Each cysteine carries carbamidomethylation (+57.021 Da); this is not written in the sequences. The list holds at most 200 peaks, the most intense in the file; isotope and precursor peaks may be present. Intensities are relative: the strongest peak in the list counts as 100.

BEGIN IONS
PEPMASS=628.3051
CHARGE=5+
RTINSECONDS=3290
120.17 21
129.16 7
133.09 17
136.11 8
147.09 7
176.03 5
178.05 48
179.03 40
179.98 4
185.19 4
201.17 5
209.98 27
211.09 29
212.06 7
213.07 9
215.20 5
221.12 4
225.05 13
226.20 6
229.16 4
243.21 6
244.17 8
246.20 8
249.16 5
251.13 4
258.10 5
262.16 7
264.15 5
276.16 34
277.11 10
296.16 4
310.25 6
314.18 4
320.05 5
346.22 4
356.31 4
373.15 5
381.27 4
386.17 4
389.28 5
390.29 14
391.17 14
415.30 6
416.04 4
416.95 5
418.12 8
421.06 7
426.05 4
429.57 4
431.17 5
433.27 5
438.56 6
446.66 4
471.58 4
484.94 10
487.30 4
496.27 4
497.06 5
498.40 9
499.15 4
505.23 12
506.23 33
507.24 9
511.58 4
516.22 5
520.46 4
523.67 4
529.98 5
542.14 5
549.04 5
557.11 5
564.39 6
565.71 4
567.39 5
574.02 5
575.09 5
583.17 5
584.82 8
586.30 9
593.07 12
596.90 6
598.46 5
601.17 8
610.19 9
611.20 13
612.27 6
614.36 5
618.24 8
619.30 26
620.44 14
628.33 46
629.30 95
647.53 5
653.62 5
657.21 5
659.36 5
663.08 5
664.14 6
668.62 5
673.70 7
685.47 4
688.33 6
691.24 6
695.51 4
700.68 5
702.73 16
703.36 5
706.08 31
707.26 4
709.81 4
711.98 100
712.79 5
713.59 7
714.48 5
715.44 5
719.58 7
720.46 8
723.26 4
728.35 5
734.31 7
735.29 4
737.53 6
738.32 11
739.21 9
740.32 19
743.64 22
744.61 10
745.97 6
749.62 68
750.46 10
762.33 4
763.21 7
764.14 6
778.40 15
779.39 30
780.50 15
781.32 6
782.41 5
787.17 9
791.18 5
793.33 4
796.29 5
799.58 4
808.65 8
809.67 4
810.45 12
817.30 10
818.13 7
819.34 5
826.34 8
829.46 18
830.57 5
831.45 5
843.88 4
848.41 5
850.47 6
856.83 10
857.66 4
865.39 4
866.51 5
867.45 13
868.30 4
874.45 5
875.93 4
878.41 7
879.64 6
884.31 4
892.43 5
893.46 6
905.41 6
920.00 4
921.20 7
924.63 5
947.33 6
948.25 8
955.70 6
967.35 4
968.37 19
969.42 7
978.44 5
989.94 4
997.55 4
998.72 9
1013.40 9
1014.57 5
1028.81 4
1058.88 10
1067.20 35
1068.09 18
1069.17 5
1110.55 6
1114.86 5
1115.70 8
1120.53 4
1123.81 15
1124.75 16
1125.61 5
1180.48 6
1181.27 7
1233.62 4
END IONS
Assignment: HSTIFENLANKADRDQYELLCLDN[Deamidated]TR
ID confidence: 60%
Close rivals: HSTIFENLANKADRDQ[Deamidated]YELLCLDNTR (confidence 20%); anything else (confidence 20%)
Measured neutral mass: 3136.489 Da
Fragment ions (top candidate):
| m/z | ion |
|---|---|
| 120.17 | imm F |
| 136.11 | imm Y |
| 225.05 | b2 |
| 276.16 | y2 |
| 390.29 | y6^2 |
| 391.17 | y3 |
| 506.23 | y4 |
| 586.30 | b5 |
| 619.30 | y5 |
| 620.44 | y5+i |
| 711.98 | b18^3 |
| 749.62 | b19^3 |
| 779.39 | y6 |
| 780.50 | y6+i |
| 829.46 | b7 |
| 830.57 | b7+i |
| 856.83 | b15^2 |
| 892.43 | y7 |
| 1013.40 | b9 |
| 1014.57 | b9+i |
| 1067.20 | b18^2 |
| 1123.81 | b19^2 |

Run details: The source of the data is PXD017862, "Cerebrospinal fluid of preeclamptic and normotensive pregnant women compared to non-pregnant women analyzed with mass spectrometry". Species of origin: Homo sapiens. Sample details: material: cerebrospinal fluid. Cleavage enzyme: trypsin. Precursors were fragmented using HCD; instrument: Orbitrap Fusion Lumos. MS2 resolution: low (0.5 m/z tolerance).